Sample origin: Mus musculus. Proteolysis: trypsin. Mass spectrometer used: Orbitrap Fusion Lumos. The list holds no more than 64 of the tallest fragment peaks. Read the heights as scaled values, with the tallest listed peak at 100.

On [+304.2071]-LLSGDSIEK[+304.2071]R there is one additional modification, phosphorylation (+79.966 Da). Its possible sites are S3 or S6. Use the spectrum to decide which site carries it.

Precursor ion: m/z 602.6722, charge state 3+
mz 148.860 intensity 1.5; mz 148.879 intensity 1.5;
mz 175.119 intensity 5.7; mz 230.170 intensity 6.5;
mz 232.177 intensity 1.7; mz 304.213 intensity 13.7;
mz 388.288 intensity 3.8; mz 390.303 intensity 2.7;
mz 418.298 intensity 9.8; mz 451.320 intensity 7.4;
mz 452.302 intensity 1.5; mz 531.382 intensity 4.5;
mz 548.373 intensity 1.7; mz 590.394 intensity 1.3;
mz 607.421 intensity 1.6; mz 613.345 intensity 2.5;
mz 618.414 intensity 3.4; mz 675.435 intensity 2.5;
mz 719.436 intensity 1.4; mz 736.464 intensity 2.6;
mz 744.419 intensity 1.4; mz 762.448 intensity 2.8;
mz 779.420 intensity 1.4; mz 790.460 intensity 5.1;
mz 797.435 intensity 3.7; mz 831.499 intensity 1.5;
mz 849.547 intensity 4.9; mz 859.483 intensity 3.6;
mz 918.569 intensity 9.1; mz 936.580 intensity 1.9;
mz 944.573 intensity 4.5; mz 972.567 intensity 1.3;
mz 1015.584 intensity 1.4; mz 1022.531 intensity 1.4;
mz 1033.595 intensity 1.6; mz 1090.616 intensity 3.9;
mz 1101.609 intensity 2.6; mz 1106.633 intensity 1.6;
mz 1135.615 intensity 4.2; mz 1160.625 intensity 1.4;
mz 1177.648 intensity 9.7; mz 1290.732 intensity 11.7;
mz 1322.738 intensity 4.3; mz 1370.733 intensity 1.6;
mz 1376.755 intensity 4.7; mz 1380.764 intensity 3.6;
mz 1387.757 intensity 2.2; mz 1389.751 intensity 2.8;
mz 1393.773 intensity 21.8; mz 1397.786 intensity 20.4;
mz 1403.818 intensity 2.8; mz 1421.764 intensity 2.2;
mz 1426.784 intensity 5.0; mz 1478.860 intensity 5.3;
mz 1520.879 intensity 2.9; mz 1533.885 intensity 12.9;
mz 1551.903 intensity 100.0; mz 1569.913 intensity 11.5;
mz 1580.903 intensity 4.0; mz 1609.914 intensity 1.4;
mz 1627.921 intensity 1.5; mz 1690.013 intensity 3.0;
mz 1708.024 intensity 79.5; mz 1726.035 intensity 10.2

Site: S6. Peptide: [+304.2071]-LLSGDS[+79.9663]IEK[+304.2071]R. It is S6, and not S3, that fits b3 at 618.414, b4 at 675.435 and b5 at 790.460.

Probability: 0.99
Ion assignments:
ion	m/z
y1	175.119
y2^2+	304.213
a1	390.303
b1	418.298
b2	531.382
y2-NH3	590.394
y2	607.421
b3	618.414
b4	675.435
y3-NH3	719.436
y3	736.464
b5	790.460
y4	849.547
b6-H3PO4	859.483
y5-H3PO4	918.569
b7-H3PO4	972.567
y6-H3PO4	1033.595
y7-H3PO4	1090.616
b8-H3PO4	1101.609
y8-H3PO4	1177.648
y9-H3PO4	1290.732